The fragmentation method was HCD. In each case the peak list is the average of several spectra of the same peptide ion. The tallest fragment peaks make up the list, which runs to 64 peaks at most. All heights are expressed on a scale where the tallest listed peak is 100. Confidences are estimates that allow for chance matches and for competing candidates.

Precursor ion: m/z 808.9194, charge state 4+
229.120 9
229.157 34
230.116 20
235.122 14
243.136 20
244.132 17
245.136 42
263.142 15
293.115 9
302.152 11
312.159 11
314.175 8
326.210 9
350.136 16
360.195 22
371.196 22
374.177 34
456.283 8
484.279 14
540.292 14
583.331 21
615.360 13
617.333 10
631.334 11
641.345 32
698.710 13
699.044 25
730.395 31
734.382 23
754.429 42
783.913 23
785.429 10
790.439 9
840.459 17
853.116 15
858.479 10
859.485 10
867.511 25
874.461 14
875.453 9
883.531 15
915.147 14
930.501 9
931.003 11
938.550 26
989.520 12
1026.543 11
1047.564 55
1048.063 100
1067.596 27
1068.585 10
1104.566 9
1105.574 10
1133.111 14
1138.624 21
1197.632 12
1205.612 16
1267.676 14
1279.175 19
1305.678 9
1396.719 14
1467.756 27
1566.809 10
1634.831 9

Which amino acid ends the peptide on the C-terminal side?
Lysine, symbol K.

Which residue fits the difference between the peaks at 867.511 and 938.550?
A gap of 71.039 fits alanine (A), residue mass 71.037.

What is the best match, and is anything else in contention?
1. AEIGIFVGTMYGNSLLVAEEAEAILTAQGHK, 90%

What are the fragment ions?
b3+ = 314.175, b4+ = 371.196, a5+ = 456.283, b5+ = 484.279, y5+ = 540.292, y6+ = 641.345, y14++ = 734.382, y7+ = 754.429, y15++ = 783.913, y16++ = 840.459, y8+ = 867.511, y9+ = 938.550, y10+ = 1067.596, y10+ isotope = 1068.585, y11+ = 1138.624, y12+ = 1267.676, y13+ = 1396.719, y14+ = 1467.756, y15+ = 1566.809